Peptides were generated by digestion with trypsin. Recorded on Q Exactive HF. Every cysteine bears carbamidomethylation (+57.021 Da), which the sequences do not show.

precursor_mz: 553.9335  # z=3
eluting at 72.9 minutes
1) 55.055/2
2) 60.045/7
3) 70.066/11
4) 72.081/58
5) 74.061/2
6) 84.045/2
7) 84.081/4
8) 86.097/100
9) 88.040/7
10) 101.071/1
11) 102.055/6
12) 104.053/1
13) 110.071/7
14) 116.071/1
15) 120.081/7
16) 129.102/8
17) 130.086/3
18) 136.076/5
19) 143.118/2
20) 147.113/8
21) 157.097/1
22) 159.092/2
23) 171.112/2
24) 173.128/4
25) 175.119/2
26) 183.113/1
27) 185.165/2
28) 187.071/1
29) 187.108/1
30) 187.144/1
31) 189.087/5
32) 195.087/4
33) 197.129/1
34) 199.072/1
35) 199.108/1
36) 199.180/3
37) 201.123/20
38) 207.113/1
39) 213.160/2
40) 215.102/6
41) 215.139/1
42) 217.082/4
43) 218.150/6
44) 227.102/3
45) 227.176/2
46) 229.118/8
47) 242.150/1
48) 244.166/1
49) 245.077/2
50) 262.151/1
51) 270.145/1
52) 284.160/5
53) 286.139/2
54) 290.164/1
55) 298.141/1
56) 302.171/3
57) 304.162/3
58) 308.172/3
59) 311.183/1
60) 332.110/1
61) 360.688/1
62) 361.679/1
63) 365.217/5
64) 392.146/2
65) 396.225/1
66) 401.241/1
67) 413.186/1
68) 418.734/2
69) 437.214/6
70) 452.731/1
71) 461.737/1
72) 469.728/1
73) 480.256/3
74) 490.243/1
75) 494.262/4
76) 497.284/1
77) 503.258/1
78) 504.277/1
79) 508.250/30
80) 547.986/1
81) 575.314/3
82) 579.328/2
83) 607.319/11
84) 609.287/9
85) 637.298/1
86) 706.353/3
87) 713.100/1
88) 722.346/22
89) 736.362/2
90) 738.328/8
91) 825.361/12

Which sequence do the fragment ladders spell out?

Precursor m/z = 553.9335, charge = 3+, neutral mass = 1658.779 Da.

Beginning at water plus a proton (19.018), read the y ions from the C-terminus:
y1 147.113: +128.095 = K
y2 218.150: +71.037 = A
y3 365.217: +147.067 = F
y4 494.262: +129.045 = E
y5 609.287: +115.025 = D
y6 738.328: +129.041 = E
y7 825.361: +87.033 = S
The last y ion falls 834.42 short of MH+, which corresponds to residues left unassigned

The b-ion series, read from the N-terminus, with a start of 1.007 (one proton):
b2 195.087: +194.080 = perhaps G + H (order unknown)
b3 308.172: +113.085 = L/I
b4 437.214: +129.042 = E
b5 508.250: +71.036 = A
b6 607.319: +99.069 = V
b7 722.346: +115.027 = D

From b 722.346, y 825.361 and the neutral mass: 113.09 = L/I

Reading, N- to C-terminus: {194.080}LEAVDLSEDEFAK (unresolved stretches are given as masses). L is written for L/I.

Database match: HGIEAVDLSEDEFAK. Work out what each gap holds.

HG weighs 194.080, for the gap of 194.080.
Whole peptide: calculated 1658.779 Da, measured 1658.779.

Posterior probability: 99%
Ions assigned:
y1+: 147.113
y1++: 74.061
y2+: 218.150
y3+: 365.217
y3++: 183.113
y4+: 494.262
y5+: 609.287
y6+: 738.328
y7+: 825.361
y7++: 413.186
y8++: 469.728
b2+: 195.087
b3+: 308.172
b4+: 437.214
b5+: 508.250
b6+: 607.319
b6++: 304.162
b7+: 722.346
b7++: 361.679
b9++: 461.737
y1-H2O+: 129.102
y1-NH3+: 130.086
y2-NH3+: 201.123
b3-H2O+: 290.164
b5-H2O+: 490.243
b9-H2O++: 452.731
a5+: 480.256
a6+: 579.328
internal-GI-CO: 143.118
internal-GI: 171.112
internal-VD-CO: 187.108
internal-SE-CO: 189.087
internal-SE-H2O: 199.072
internal-VD: 215.102
internal-SE: 217.082
internal-DL: 229.118
internal-ED: 245.077
internal-AVD: 286.139
internal-SED: 332.110
internal-DEF: 392.146
imm S: 60.045
imm V: 72.081
imm E-H2O: 84.045
imm K-NH3: 84.081
imm L/I: 86.097
imm D: 88.040
imm E: 102.055
imm H: 110.071
imm F: 120.081